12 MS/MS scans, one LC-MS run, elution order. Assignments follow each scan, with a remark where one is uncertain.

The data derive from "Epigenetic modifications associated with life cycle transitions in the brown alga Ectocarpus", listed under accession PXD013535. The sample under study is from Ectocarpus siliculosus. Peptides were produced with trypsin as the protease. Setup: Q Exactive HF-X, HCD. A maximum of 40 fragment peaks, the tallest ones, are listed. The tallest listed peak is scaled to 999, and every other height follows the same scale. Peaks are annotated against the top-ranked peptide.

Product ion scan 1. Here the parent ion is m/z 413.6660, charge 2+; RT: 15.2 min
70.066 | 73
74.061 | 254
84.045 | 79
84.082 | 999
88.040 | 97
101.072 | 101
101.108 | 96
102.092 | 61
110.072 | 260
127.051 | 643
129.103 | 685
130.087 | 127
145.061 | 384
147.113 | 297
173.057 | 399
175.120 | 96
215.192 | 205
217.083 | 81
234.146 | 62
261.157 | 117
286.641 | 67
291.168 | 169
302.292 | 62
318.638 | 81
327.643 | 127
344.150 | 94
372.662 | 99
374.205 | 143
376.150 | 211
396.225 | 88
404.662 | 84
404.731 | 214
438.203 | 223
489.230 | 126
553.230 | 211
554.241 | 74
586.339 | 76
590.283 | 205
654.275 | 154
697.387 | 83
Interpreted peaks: y1 +K = 147.113 | y2 +S = 234.146 | y3 +G = 291.168 | y4 +M[+15.9949] = 438.203 | y5 +D = 553.230 | y6 +T = 654.275 | y6++ = 327.643 | b2 +GD = 173.057 | y1-H2O = 129.103 | y1-NH3 = 130.087 | y4-CH4SO = 374.205 | y5-CH4SO = 489.230 | y6-CH4SO = 590.283 | y6-H2O++ = 318.638 | y7-H2O++ = 376.150 | a2 = 145.061 | prec-H2O++ = 404.662 | imm T = 74.061 | imm K-NH3 = 84.082 | imm D = 88.040 | imm K = 101.108
Peptide: GDTDM[+15.9949]GSK (confident)
Formula: C30H51N9O16S
Precursor mass error: -0.0 ppm
Explained intensity: 67%
Source protein: Manganese stabilising protein (PsbO, D8LG03)
Residues: 302-309
Protein's organism: Ectocarpus siliculosus

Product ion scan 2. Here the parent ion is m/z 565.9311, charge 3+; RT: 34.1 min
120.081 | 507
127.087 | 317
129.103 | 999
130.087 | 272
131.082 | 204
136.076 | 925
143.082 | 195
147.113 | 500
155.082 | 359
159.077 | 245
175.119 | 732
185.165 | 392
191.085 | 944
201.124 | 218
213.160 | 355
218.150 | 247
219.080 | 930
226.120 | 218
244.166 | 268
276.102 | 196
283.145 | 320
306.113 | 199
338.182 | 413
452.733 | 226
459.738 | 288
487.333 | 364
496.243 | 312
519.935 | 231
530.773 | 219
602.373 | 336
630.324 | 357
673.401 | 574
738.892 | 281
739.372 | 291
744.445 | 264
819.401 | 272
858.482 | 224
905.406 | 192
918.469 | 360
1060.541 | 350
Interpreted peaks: y1 +R = 175.119 | y4 +LAK = 487.333 | y5 +D = 602.373 | y6 +A = 673.401 | y7 +A = 744.445 | y8 +N = 858.482 | y10 +SD = 1060.541 | y10++ = 530.773 | y13++ +GAA = 630.324 | b2 +M[+15.9949]A = 219.080 | b3 +S = 306.113 | b2-CH4SO = 155.082 | a2 = 191.085 | internal-AS-CO = 131.082 | internal-AA = 143.082 | internal-AS = 159.077 | internal-SMG = 276.102
Peptide: M[+15.9949]ASMGAASDNAADLAKR (confident)
Formula: C66H114N22O26S2
Precursor mass error: -0.1 ppm
Explained intensity: 44%
Source protein: ATP synthase gamma chain, chloroplastic (ATP, D8LBF0)
Residues: 328-344
Protein's organism: Ectocarpus siliculosus

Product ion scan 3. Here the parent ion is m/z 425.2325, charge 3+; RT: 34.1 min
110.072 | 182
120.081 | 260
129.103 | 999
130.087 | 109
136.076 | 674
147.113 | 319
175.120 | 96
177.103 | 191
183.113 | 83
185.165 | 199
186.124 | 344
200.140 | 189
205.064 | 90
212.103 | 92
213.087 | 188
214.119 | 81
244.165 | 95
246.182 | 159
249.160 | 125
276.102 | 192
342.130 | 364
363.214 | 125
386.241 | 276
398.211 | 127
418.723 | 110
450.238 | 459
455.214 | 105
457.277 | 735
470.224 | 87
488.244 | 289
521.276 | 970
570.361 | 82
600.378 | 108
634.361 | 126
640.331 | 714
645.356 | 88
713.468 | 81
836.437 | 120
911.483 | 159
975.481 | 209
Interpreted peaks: y1 +K = 147.113 | y2 +V = 246.182 | y4 +GM[+15.9949] = 450.238 | y5 +A = 521.276 | y6 +I = 634.361 | y9 +PDE = 975.481 | y9++ = 488.244 | b6 = 640.331 | y1-H2O = 129.103 | y1-NH3 = 130.087 | y4-CH4SO = 386.241 | y5-CH4SO = 457.277 | y6-CH4SO = 570.361 | y9-CH4SO = 911.483 | internal-AGM[+15.9949] = 276.102 | internal-PDE = 342.130 | internal-PDEI = 455.214 | internal-KPDE = 470.224
Peptide: LGKPDEIAGM[+15.9949]VK (confident)
Formula: C55H96N14O18S
Precursor mass error: +0.7 ppm
Explained intensity: 64%
Source protein: 3-oxoacyl-[acyl-carrier-protein] reductase (Esi_0002_0211, D7FQ82)
Residues: 255-266
Protein's organism: Ectocarpus siliculosus

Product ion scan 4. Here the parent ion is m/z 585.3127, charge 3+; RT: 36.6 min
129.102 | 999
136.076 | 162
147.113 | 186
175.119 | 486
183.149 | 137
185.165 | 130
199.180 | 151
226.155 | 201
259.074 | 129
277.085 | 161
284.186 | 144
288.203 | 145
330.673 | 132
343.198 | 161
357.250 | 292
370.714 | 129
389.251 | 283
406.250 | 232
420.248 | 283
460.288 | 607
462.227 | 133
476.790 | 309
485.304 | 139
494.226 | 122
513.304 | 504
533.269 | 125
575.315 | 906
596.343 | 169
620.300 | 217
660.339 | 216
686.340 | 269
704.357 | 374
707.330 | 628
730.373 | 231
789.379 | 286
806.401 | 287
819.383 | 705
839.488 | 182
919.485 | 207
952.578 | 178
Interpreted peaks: y1 +K = 147.113 | y7 = 730.373 | y1-H2O = 129.102 | imm Y = 136.076
Peptide: HYGVGATLPKPVDNTGK (tentative)
Looks chimeric with: KVDGLM[+15.9949]EM[+15.9949]DEDATIR (3+), giving y1 = 175.119 | y2 = 288.203 | b3 = 343.198 | y3 = 389.251 | y4 = 460.288 | b5 = 513.304 | y5 = 575.315 | b6 = 660.339 | y6 = 704.357 | b7 = 789.379 | y7 = 819.383

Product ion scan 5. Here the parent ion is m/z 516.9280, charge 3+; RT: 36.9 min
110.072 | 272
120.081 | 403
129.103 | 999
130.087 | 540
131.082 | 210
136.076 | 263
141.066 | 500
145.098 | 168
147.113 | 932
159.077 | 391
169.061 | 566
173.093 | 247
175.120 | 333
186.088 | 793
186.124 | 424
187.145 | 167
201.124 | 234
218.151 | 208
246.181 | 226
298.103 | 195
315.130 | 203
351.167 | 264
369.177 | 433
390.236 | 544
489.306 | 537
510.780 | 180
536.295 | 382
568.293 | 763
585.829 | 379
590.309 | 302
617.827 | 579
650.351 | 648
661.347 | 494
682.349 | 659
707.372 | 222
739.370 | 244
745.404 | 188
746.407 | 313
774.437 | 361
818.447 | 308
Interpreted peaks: y1 +K = 147.113 | y2 +V = 246.181 | y4 +GS = 390.236 | y5 +V = 489.306 | y9++ = 510.780 | y10++ +D = 568.293 | y11++ +V = 617.827 | y12++ +E = 682.349 | y13++ +N = 739.370 | b2 +AN = 186.088 | b3 +E = 315.130 | y1-H2O = 129.103 | y1-NH3 = 130.087 | y10-CH4SO++ = 536.295 | y11-CH4SO++ = 585.829 | y12-CH4SO++ = 650.351 | y13-CH4SO++ = 707.372 | b2-NH3 = 169.061 | b3-NH3 = 298.103
Peptide: ANEVDRM[+15.9949]DLVGSVK (confident)
Formula: C63H109N19O24S
Precursor mass error: +0.5 ppm
Explained intensity: 60%
Source protein: ribose-phosphate diphosphokinase (Esi_0252_0005, D7FTL1)
Residues: 346-359
Protein's organism: Ectocarpus siliculosus

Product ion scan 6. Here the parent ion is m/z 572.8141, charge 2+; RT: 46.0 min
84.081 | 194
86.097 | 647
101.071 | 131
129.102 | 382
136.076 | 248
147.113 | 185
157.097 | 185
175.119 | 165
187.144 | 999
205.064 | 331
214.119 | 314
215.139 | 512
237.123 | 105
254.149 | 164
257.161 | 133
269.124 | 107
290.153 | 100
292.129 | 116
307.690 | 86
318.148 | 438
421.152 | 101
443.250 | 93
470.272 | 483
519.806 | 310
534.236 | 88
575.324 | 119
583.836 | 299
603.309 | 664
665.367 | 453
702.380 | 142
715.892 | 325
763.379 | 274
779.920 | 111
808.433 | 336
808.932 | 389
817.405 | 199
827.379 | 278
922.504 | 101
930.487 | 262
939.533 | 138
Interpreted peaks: y1 +K = 147.113 | y6 = 603.309 | y7 +V = 702.380 | y8 +D = 817.405 | y9 +L = 930.487 | b2 +TL = 215.139 | b4 +LD = 443.250 | y1-H2O = 129.102 | a2 = 187.144 | imm K-NH3 = 84.081 | imm L/I = 86.097 | imm Q = 101.071
Peptide: TLLDVPSSQGK (confident)
Formula: C49H85N13O18
Precursor mass error: +0.1 ppm
Explained intensity: 41%
Source protein: Insulysin (Esi_0007_0230, D8LRX2)
Residues: 307-317
Protein's organism: Ectocarpus siliculosus

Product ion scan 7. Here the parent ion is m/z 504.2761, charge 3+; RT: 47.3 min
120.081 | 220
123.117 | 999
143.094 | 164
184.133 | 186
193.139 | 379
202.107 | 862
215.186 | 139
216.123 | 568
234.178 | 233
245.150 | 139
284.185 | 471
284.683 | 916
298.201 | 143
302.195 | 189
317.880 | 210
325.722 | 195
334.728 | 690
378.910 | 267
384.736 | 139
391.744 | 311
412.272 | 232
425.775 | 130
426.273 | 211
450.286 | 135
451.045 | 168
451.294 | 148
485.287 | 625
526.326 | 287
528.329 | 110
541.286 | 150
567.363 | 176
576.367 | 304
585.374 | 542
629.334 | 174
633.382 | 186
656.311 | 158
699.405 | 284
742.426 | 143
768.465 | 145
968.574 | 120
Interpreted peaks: y4 = 541.286 | y5 +D = 656.311 | b5 = 629.334 | b6 +I = 742.426 | imm F = 120.081
Peptide: DRPLFILDHQTR (fairly confident)
Formula: C67H107N21O19
Precursor mass error: +0.8 ppm
Explained intensity: 7%
Source protein: Uncharacterized protein (Esi_0139_0023, D7FJZ8)
Residues: 202-213
Protein's organism: Ectocarpus siliculosus

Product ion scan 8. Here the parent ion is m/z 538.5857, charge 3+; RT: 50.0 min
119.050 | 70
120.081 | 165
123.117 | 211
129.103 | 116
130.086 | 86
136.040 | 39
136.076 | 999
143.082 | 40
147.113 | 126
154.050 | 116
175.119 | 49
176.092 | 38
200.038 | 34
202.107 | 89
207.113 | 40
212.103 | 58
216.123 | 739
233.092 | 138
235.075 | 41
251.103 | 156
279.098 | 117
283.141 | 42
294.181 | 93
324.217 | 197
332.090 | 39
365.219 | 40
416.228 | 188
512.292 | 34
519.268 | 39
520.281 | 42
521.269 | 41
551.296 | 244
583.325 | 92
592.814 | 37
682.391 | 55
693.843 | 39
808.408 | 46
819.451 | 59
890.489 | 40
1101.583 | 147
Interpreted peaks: y1 +K = 147.113 | y2 +F = 294.181 | y3 +A = 365.219 | y4 +F = 512.292 | y5 +A = 583.325 | y6 +V = 682.391 | y7 +H = 819.451 | y8 +A = 890.489 | y10 +PN = 1101.583 | y10++ = 551.296 | b2 +YD = 279.098 | y1-H2O = 129.103 | y1-NH3 = 130.086 | a2 = 251.103 | internal-PN = 212.103 | internal-SM[+15.9949] = 235.075 | internal-PNA = 283.141 | internal-PNAHV = 519.268 | imm F = 120.081 | imm Y = 136.076
Peptide: YDSM[+15.9949]PNAHVAFAFK (confident)
Formula: C74H104N18O21S
Precursor mass error: +0.5 ppm
Explained intensity: 55%
Source protein: Mitochondrial Processing Peptidase beta subunit (MPP, D8LCM5)
Residues: 280-293
Protein's organism: Ectocarpus siliculosus

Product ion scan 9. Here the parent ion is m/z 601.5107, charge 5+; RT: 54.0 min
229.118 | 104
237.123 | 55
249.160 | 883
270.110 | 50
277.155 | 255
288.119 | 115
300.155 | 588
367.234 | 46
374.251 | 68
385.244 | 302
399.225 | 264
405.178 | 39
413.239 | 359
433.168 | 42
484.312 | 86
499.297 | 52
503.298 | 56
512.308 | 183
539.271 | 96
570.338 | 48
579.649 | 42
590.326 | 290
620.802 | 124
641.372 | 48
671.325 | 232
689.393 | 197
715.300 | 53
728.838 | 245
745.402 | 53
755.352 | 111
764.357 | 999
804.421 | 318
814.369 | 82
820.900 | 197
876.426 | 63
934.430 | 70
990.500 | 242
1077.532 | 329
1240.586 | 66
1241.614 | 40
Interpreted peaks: y11++ = 590.326 | b6 = 715.300 | b7 +V = 814.369 | y14-NH3++ = 745.402
Peptide: GERQEDVVDEGLAVQQAQELHAAGIGKR (tentative)
Looks chimeric with: YLADTYSWDVSEARK (3+), giving b2 = 277.155 | y3 = 374.251 | y4 = 503.298 | y6 = 689.393 | y7 = 804.421 | y8 = 990.500 | y9 = 1077.532

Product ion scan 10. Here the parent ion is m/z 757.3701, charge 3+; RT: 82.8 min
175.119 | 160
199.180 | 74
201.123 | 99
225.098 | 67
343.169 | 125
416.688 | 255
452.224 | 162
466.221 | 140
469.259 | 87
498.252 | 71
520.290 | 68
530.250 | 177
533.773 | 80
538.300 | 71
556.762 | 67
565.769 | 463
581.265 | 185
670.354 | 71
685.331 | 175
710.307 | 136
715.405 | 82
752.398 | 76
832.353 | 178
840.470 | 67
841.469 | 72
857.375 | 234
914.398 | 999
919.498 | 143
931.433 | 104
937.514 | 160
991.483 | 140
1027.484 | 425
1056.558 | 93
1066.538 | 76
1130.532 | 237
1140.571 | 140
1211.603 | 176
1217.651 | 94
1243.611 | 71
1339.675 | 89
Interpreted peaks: y1 +R = 175.119 | y4 +YNE = 581.265 | y5 +E = 710.307 | y6 +F = 857.375 | y7 +G = 914.398 | y8 +L = 1027.484 | y9 +L = 1140.571 | y10 +A = 1211.603 | y11 +Q = 1339.675 | b2 +HS = 225.098 | b5 +ISL = 538.300 | b6 +M[+15.9949] = 685.331 | b6++ = 343.169 | b7++ +M[+15.9949] = 416.688 | b8 +V = 931.433 | b8++ = 466.221 | b9++ +Q = 530.250 | b10 +A = 1130.532 | b10++ = 565.769 | b11 +L = 1243.611 | b5-H2O = 520.290 | b10-CH4SO = 1066.538 | b10-H2O++ = 556.762 | internal-SI = 201.123
Peptide: HSISLM[+15.9949]M[+15.9949]VQALLGFEYNER (confident)
Formula: C99H156N26O31S2
Precursor mass error: +0.6 ppm
Explained intensity: 74%
Source protein: Mitochondrial Processing Peptidase beta subunit (MPP, D8LCM5)
Residues: 301-319
Protein's organism: Ectocarpus siliculosus

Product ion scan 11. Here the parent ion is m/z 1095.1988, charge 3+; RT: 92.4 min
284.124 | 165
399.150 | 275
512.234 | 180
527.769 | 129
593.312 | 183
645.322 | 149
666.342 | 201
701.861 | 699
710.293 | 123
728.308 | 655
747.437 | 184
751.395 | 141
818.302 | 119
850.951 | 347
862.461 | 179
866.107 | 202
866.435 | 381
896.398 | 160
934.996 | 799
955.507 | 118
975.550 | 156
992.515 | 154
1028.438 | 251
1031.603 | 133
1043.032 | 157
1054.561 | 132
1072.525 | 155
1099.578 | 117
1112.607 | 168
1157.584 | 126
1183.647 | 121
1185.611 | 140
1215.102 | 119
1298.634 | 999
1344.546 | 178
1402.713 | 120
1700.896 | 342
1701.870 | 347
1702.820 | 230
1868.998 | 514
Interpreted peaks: y10 = 1344.546 | b9 = 955.507 | b10 +V = 1054.561
Peptide: ASLKNPMVNVVSINDPFIDTTYM[+15.9949]EYMFK (tentative) / ASLKNPMVNVVSINDPFIDTTYMEYM[+15.9949]FK (doubtful)

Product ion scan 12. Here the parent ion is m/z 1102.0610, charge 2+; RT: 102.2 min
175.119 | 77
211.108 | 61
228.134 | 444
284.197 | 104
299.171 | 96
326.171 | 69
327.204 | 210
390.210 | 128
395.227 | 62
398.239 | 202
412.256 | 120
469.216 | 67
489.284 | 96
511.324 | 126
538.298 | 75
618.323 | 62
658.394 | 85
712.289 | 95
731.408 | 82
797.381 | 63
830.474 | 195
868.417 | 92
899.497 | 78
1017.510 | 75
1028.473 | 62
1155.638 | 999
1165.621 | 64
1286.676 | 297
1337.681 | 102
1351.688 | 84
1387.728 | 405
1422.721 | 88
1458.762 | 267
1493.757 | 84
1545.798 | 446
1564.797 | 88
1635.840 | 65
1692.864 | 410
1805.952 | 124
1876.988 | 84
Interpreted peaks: y1 +R = 175.119 | y4 +SYL = 538.298 | y7 +GDS = 797.381 | y8 +A = 868.417 | y11 +ALL = 1165.621 | y13 +AD = 1351.688 | y14 +A = 1422.721 | y15 +A = 1493.757 | y16 +A = 1564.797 | y17 +A = 1635.840
Peptide: GLPGGWAAAAADALLAGDSSYLR (fairly confident)
Formula: C98H151N27O31
Precursor mass error: +0.2 ppm
Explained intensity: 12%
Source protein: SAP domain-containing protein (Esi_0189_0056, D7FPG6)
Residues: 631-653
Protein's organism: Ectocarpus siliculosus
Looks chimeric with: VQVALFSATMPLDVLEVTNR (2+), giving b2 = 228.134 | b3 = 327.204 | y3 = 390.210 | b4 = 398.239 | b5 = 511.324 | y5 = 618.323 | b6 = 658.394 | y6 = 731.408 | y7 = 830.474 | y10 = 1155.638 | y11 = 1286.676 | y12 = 1387.728 | y13 = 1458.762 | y14 = 1545.798 | y15 = 1692.864 | y16 = 1805.952 | y17 = 1876.988